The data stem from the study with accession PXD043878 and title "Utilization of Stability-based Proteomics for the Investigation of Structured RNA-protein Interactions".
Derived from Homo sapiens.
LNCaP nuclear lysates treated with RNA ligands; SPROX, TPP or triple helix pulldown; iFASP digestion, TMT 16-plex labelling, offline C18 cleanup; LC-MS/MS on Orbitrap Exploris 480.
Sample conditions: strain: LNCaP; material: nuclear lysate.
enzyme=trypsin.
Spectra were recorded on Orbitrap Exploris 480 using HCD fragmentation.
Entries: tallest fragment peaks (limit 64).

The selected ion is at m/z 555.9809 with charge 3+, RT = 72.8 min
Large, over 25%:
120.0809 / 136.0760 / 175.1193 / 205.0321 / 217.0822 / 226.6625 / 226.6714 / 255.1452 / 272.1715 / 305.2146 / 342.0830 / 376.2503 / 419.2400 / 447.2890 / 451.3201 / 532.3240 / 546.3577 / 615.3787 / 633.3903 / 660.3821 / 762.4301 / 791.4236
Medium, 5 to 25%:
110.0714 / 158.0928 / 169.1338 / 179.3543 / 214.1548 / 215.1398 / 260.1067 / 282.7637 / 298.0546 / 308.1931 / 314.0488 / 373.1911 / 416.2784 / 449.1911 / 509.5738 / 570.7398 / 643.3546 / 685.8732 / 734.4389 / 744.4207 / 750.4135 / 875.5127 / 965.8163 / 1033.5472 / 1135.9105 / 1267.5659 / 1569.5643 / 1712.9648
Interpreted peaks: y1 +R 175.1193, y2 +P 272.1715, y3 +F 419.2400, y4 +L 532.3240, y5 +Q 660.3821, y6 +M 791.4236, y8 +EL 1033.5472, b1 +(tmtpro)-A 376.2503, b2 +A 447.2890, b3 +V 546.3577, b4 +S 633.3903, b5 +E 762.4301, b6 +L 875.5127, y1-NH3 158.0928, y2-NH3 255.1452, y5-NH3 643.3546, b4-H2O 615.3787, b5-H2O 744.4207, a5 734.4389, int. SE 217.0822, int. MQ 260.1067, int. LMQ 373.1911, imm F 120.0809, tag ion 305.2146
Call: (tmtpro)-AAVSELMQLFPR
Match probability: 99%
Mods: a TMTpro tag on the N-terminus
Error: -2.1 ppm
Cleavages seen: 11 of 11
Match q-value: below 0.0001
Species: Homo sapiens